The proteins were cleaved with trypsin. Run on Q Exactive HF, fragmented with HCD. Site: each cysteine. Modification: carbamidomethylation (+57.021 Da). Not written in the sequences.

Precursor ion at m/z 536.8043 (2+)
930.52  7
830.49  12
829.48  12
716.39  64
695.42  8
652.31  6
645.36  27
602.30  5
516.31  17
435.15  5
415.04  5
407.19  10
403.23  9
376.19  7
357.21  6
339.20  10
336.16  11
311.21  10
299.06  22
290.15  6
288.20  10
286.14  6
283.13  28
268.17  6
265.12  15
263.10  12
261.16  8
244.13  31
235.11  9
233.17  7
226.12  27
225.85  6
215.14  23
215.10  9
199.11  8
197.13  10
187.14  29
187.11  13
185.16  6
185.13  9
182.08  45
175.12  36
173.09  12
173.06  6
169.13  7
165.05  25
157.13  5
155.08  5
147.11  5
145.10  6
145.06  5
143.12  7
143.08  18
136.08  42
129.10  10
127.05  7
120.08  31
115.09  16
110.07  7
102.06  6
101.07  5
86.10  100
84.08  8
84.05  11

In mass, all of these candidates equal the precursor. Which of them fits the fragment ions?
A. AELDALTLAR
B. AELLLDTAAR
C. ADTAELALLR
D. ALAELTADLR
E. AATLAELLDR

The answer is E.

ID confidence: 0.99
Fragment ions: {"y1": 175.12, "y2": 290.15, "y3": 403.23, "y4": 516.31, "y5": 645.36, "y6": 716.39, "y7": 829.48, "y8": 930.52, "b2": 143.08, "b3": 244.13, "b4": 357.21, "b3-H2O": 226.12, "b4-H2O": 339.20, "a2": 115.09, "internal-AT-CO": 145.10, "internal-AT-H2O": 155.08, "internal-LA-CO": 157.13, "internal-AT": 173.09, "internal-LA": 185.13, "internal-TL-CO": 187.14, "internal-TL-H2O": 197.13, "internal-TL": 215.14, "imm(E-H2O)": 84.05, "imm(L/I)": 86.10, "imm(E)": 102.06, "y7 isotope": 830.49}